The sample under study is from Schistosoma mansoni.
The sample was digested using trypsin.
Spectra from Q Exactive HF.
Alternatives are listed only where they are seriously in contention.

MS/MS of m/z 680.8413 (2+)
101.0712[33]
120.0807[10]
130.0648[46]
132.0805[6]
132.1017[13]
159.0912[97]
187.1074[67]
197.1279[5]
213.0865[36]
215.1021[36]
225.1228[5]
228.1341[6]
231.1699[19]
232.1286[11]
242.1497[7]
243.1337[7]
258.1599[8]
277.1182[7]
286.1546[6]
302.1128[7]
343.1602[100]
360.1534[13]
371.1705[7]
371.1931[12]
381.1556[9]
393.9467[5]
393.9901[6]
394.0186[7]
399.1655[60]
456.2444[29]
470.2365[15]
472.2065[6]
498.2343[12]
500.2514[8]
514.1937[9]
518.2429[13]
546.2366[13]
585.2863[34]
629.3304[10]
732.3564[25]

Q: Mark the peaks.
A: y1 at 132.1017 | y2 at 231.1699 | y5 at 629.3304 | b2 at 215.1021 | b3 at 343.1602 | b4 at 456.2444 | b5 at 585.2863 | b6 at 732.3564 | a2 at 187.1074 | internal PD at 213.0865 | internal IE-18 at 225.1228 | internal VQ at 228.1341 | internal QI at 242.1497 | internal IE at 243.1337 | internal WV-28 at 258.1599 | internal EF at 277.1182 | internal WV at 286.1546 | internal DW at 302.1128 | internal FPD at 360.1534 | internal QIE at 371.1931 | internal PDW at 399.1655 | internal PDWV at 498.2343 | internal FPDW at 546.2366 | immonium Q at 101.0712 | immonium F at 120.0807 | immonium W at 159.0912

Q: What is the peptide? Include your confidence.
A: DVQIEFPDWVL
Reliability: very high, 99%

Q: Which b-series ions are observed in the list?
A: b2, b3, b4, b5 and b6.

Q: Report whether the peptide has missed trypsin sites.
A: No.